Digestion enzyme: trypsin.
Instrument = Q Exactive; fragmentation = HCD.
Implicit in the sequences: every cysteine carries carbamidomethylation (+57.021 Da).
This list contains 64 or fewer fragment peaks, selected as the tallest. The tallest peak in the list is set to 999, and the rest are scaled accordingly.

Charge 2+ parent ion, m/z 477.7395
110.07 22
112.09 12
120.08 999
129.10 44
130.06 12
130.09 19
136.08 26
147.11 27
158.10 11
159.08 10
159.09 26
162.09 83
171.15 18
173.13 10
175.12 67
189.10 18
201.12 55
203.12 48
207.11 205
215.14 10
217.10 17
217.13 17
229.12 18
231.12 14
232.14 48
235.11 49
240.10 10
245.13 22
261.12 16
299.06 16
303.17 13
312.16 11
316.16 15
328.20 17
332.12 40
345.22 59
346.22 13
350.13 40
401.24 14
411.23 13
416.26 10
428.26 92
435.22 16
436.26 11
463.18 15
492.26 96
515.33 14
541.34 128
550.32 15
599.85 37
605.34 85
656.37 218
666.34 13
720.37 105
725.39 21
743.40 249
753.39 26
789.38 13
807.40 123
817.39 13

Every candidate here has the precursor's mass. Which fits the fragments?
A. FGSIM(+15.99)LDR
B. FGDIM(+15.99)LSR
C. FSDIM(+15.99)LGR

C: FSDIM(+15.99)LGR.

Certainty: 99%
Assigned peaks:
| m/z | ion |
|---|---|
| 175.12 | y1 |
| 232.14 | y2 |
| 345.22 | y3 |
| 492.26 | y4 |
| 605.34 | y5 |
| 303.17 | y5^2 |
| 720.37 | y6 |
| 807.40 | y7 |
| 235.11 | b2 |
| 350.13 | b3 |
| 328.20 | y3-NH3 |
| 428.26 | y4-CH4SO |
| 541.34 | y5-CH4SO |
| 656.37 | y6-CH4SO |
| 743.40 | y7-CH4SO |
| 217.10 | b2-H2O |
| 332.12 | b3-H2O |
| 207.11 | a2 |
| 201.12 | DI-CO internal |
| 229.12 | DI internal |
| 261.12 | IM(+15.99) internal |
| 463.18 | SDIM(+15.99) internal |
| 112.09 | Imm-R-NH3 |
| 120.08 | Imm-F |